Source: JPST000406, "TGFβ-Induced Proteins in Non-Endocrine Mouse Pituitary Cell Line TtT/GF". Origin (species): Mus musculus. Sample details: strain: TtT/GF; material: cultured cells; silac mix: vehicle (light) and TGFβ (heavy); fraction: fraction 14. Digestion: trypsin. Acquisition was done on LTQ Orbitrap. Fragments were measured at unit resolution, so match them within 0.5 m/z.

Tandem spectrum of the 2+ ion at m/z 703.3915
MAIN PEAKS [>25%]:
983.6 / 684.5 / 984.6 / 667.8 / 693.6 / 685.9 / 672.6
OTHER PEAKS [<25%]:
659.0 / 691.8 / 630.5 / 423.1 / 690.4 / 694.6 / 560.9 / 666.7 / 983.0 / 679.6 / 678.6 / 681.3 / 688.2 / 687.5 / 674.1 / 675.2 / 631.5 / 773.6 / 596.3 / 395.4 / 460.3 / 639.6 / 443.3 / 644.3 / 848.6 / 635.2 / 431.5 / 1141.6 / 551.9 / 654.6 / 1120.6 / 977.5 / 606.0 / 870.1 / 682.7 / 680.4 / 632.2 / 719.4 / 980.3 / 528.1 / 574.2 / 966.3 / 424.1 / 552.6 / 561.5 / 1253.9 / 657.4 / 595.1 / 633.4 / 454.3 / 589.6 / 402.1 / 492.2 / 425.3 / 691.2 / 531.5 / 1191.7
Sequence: TLAHPISQEYLK[Label:13C(6)]
ID confidence: confident, 99%
PTMs: a heavy SILAC label on K12; Chemical formula: C58[13C]6H102N16O19; Theoretical neutral mass: 1404.7708 Da; Mass error: -1.7 ppm; Intensity explained: 29%; Backbone bonds with an ion: 6 of 11; Observed mass: 1404.768 Da; Order not fixed by the main ion series: T1-L2, P5-I6, S7-Q8, Y10-K12
Fragment matches:
m/z 773.6: y(6)
m/z 983.6: y(8)
m/z 1120.6: y(9)
m/z 560.9: y(9)++
m/z 1191.7: y(10)
m/z 596.3: y(10)++
m/z 423.1: b(4)
m/z 848.6: b(8)
m/z 977.5: b(9)
m/z 395.4: a(4)
m/z 424.1: b(4) M+1
m/z 984.6: y(8) M+1